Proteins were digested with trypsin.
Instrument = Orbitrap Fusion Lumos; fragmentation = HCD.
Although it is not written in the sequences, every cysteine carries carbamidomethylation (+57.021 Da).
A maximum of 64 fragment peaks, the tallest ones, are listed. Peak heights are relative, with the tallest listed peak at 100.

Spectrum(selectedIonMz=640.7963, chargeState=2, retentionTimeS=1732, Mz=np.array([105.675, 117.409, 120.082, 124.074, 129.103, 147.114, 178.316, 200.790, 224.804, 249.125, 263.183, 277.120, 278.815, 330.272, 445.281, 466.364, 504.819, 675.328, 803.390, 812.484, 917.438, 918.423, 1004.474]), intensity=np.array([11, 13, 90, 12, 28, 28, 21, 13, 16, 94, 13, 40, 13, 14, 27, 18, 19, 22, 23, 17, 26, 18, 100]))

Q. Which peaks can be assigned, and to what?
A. 147.114 = y1, 445.281 = y4, 675.328 = y6, 803.390 = y7, 917.438 = y8, 1004.474 = y9, 277.120 = b2, 129.103 = y1-H2O, 249.125 = a2, 120.082 = imm(F)

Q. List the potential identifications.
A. FESNQDDNALK (confidence 0.99)

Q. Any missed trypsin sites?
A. It has none.

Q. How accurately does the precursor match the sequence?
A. Calculated m/z: 640.7913; error: +7.8 ppm.

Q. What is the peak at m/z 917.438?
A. You are looking at y8 at m/z 917.438, which corresponds to the last 8 residues (NQDDNALK), charge 1+.

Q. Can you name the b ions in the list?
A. b2.